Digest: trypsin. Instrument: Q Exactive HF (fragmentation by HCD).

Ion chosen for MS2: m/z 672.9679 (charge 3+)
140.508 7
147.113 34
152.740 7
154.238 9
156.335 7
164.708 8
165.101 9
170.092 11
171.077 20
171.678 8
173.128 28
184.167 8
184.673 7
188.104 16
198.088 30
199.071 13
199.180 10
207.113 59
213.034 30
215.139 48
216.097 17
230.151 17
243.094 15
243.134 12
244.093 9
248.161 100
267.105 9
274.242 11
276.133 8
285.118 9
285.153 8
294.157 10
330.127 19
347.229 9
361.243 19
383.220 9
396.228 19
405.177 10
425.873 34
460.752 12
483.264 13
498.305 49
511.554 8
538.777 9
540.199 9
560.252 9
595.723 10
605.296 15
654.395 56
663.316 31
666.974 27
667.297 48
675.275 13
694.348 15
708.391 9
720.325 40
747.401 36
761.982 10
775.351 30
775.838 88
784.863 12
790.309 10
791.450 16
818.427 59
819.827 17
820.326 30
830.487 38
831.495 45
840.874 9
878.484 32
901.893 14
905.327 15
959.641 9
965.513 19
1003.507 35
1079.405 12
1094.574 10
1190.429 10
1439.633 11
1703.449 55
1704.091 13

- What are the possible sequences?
  QSSFQDDDESSHGVHITK
ID confidence: very high

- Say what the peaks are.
  147.113	y1
188.104	a2
198.088	b2-H2O
199.071	b2-NH3
215.139	internal-IT
216.097	b2
230.151	y2-H2O
244.093	internal-QD
248.161	y2
276.133	internal-FQ
285.118	b3-H2O
294.157	internal-HGV
361.243	y3
396.228	y7^2
483.264	y9^2
498.305	y4
538.777	y10-H2O^2
560.252	b5-H2O
605.296	y11^2
654.395	y6
666.974	prec-H2O^3
667.297	prec-NH3^3
675.275	b6-H2O
720.325	y13^2
775.351	y14-H2O^2
775.838	y14-NH3^2
790.309	b7-H2O
791.450	y7
819.827	b15-H2O^2
820.326	b15-NH3^2
878.484	y8
905.327	b8-H2O
965.513	y9
1094.574	y10
1439.633	y13

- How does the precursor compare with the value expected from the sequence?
  m/z (calc) = 672.9680; error = -0.1 ppm.